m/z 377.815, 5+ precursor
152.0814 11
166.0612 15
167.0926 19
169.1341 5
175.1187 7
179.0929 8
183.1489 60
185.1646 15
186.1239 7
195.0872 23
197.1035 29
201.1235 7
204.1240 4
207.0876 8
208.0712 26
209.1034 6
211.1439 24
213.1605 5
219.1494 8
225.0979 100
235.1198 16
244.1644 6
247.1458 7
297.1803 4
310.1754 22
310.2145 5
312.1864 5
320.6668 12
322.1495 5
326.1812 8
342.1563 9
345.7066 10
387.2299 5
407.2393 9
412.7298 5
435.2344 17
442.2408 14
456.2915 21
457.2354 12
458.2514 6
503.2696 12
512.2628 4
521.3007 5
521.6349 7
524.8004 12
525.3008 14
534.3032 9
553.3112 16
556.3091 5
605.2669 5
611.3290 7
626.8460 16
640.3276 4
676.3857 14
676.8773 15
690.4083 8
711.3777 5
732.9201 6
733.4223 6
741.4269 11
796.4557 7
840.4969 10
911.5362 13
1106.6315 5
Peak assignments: 310.1754 -> y2 +YK, 556.3091 -> y4 +VF, 741.4269 -> y5 +K[+57.0215], 840.4969 -> y6 +V, 911.5362 -> y7 +A, 524.8004 -> y8²⁺ +H, 553.3112 -> y9²⁺ +G, 626.8460 -> y10²⁺ +F, 676.3857 -> y11²⁺ +V, 732.9201 -> y12²⁺ +I, 521.3007 -> y13³⁺ +P, 534.3032 -> b5, 521.6349 -> y13³⁺+i, 525.3008 -> y8²⁺+i, 733.4223 -> y12²⁺+i
Matches:
#1 VSHPIVFGHAVK[+57.0215]VFYK	0.90
Monoisotopic mass: 1884.0410 Da
Source protein: Isocitrate dehydrogenase [NADP] (icdA, Q1LGX5)
Precursor neutral mass: 1884.039 Da
Residues the ladder does not order: V1-H3, V13-F14, Y15-K16

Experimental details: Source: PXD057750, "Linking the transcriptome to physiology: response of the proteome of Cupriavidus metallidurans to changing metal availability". Origin (species): Cupriavidus metallidurans CH34. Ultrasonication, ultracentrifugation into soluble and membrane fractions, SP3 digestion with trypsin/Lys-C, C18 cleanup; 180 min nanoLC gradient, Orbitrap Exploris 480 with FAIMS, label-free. Experimental condition: medium: Tris-buffered mineral salt medium with sodium gluconate. The proteins had been digested by trypsin. Instrument used: Orbitrap Exploris 480. Fragmentation used: HCD.